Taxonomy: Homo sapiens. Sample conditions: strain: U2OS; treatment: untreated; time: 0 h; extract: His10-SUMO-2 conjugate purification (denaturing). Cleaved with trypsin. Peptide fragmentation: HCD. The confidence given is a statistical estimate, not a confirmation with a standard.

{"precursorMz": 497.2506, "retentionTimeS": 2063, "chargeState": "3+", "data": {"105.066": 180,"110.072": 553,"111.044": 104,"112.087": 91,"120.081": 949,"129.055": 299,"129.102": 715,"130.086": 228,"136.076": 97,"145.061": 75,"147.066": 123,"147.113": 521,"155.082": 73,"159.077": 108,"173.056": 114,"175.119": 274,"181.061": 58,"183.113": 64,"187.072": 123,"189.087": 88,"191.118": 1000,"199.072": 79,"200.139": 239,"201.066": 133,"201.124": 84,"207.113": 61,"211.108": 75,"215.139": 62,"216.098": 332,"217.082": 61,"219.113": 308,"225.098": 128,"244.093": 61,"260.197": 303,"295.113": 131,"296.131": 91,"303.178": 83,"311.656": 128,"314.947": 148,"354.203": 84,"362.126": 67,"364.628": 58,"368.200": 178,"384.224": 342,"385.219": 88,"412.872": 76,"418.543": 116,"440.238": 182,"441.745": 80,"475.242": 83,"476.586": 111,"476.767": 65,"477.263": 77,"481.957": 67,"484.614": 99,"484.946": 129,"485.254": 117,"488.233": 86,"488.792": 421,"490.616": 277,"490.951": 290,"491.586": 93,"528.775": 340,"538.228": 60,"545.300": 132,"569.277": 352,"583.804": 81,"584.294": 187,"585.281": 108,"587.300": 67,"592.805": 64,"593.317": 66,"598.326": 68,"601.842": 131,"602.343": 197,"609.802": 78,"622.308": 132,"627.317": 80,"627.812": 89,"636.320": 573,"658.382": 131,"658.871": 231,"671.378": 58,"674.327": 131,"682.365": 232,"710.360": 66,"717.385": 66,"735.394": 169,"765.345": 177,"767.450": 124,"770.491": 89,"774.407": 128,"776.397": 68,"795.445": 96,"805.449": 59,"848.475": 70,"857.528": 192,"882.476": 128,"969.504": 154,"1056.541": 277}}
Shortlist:
#1 AFSQSSSLIEHQR - 0.70
#2 AFSQSSSLIQ[Deamidated]HQR - 0.20
Annotated peaks (best match):
H immonium	110.072
R-NH3 immonium	112.087
F immonium	120.081
y1	175.119
a2	191.118
b2	219.113
y2	303.178
y3	440.238
y7²⁺	441.745
y8²⁺	485.254
y9²⁺	528.775
y4	569.277
y10-H2O²⁺	583.804
y10-NH3²⁺	584.294
b11-H2O²⁺	585.281
y10²⁺	592.805
y11-H2O²⁺	627.317
y11-NH3²⁺	627.812
y11²⁺	636.320
y5	682.365
y6	795.445
y7	882.476
y8	969.504
y9	1056.541